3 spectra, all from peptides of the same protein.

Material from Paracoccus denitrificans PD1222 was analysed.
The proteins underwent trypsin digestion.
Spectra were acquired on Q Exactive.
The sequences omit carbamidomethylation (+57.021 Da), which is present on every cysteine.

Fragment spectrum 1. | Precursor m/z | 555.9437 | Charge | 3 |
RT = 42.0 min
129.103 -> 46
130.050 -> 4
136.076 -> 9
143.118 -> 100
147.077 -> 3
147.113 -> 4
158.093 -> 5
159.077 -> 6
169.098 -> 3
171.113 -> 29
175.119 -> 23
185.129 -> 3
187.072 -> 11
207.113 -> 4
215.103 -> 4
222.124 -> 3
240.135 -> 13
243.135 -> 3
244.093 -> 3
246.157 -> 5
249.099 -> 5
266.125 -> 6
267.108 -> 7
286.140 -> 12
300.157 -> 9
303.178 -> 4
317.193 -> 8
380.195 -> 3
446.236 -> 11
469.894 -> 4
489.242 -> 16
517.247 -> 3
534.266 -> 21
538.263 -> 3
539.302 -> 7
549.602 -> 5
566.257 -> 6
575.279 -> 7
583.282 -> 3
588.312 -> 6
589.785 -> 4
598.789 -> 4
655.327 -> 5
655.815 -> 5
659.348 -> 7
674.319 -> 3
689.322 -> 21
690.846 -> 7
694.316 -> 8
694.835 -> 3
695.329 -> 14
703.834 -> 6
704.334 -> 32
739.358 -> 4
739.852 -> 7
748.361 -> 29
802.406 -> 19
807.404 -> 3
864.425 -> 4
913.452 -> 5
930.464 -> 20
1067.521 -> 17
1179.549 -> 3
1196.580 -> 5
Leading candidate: AVDALEHQINEEAAR [almost certain, 99%]
Assigned peaks: 143.118 a2+; 158.093 y1-NH3+; 159.077 int. DA-CO; 171.113 b2+; 175.119 y1+; 185.129 int. AL; 187.072 int. DA; 215.103 int. VD; 243.135 int. LE; 244.093 int. NE; 246.157 y2+; 249.099 int. EH-H2O; 266.125 int. HQ; 267.108 int. EH; 286.140 b3+; 300.157 int. DAL; 317.193 y3+; 380.195 int. LEH; 446.236 y4+; 534.266 y9++; 575.279 y5+; 589.785 y10-H2O++; 598.789 y10++; 655.327 y11++; 689.322 y6+; 690.846 y12++; 739.358 y13-H2O++; 739.852 y13-NH3++; 748.361 y13++; 802.406 y7+; 864.425 b8+; 930.464 y8+; 1067.521 y9+; 1179.549 y10-NH3+

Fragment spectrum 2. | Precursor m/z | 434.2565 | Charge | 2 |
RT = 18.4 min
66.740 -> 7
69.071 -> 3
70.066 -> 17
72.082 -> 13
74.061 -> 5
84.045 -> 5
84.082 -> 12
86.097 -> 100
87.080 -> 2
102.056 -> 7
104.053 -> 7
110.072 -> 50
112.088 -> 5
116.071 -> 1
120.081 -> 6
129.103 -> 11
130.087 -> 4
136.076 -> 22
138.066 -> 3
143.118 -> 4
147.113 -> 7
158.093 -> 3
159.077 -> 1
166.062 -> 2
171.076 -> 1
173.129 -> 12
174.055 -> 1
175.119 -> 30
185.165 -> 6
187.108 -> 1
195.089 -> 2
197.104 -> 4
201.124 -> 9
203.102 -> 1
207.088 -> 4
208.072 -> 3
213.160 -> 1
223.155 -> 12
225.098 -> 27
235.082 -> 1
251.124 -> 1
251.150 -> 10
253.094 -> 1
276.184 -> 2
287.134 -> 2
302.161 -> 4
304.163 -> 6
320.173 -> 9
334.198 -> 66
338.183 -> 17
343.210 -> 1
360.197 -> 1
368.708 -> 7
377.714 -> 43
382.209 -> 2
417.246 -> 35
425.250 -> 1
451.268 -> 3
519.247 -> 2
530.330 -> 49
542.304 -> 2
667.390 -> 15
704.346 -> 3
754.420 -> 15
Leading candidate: ISHILER [almost certain, 99%]
Assigned peaks: 84.045 imm. E-H2O; 86.097 imm. L/I; 102.056 imm. E; 110.072 imm. H; 112.088 imm. R-NH3; 158.093 y1-NH3+; 173.129 a2+; 175.119 y1+; 197.104 int. SH-CO; 201.124 b2+; 207.088 int. SH-H2O; 223.155 int. HI-CO; 225.098 int. SH; 251.150 int. HI; 287.134 y2-NH3+; 304.163 y2+; 320.173 b3-H2O+; 334.198 y5++; 338.183 b3+; 368.708 y6-H2O++; 377.714 y6++; 417.246 y3+; 425.250 prec-H2O++; 451.268 b4+; 530.330 y4+; 667.390 y5+; 754.420 y6+

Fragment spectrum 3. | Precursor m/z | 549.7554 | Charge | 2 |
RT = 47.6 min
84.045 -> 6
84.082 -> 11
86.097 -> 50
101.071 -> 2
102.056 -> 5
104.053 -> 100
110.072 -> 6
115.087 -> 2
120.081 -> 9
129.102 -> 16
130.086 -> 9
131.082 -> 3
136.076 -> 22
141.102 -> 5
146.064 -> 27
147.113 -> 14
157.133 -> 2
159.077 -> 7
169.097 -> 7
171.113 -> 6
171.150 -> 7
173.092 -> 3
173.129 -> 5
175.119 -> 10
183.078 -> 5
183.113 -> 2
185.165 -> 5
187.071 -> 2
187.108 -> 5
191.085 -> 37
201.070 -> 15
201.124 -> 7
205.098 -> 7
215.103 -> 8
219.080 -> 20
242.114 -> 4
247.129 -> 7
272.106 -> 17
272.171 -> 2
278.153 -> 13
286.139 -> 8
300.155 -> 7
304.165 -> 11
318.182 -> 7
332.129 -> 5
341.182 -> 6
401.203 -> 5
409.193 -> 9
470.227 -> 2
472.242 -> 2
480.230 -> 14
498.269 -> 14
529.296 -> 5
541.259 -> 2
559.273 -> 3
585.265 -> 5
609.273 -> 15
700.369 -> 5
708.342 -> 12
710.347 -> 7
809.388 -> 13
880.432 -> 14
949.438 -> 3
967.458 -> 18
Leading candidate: MSATVEAMMK [almost certain, 99%]
Assigned peaks: 84.045 imm. E-H2O; 84.082 imm. K-NH3; 102.056 imm. E; 104.053 imm. M; 129.102 y1-H2O+; 130.086 y1-NH3+; 131.082 int. SA-CO; 147.113 y1+; 159.077 int. SA; 173.092 int. AT; 173.129 int. TV-CO; 183.113 int. TV-H2O; 191.085 a2+; 201.070 b2-H2O+; 201.124 int. TV; 219.080 b2+; 272.106 b3-H2O+; 278.153 y2+; 300.155 int. VEA; 332.129 int. EAM; 401.203 int. ATVE; 409.193 y3+; 480.230 y4+; 609.273 y5+; 708.342 y6+; 809.388 y7+; 880.432 y8+; 967.458 y9+

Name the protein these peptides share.
Phosphate-specific transport system accessory protein PhoU (Pden_4326, A1BA46).

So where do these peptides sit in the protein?
AVDALEHQINEEAAR (57-71), ISHILER (92-98), MSATVEAMMK (129-138).

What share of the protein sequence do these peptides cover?
Residue count: 32 covered of 236 total (14%).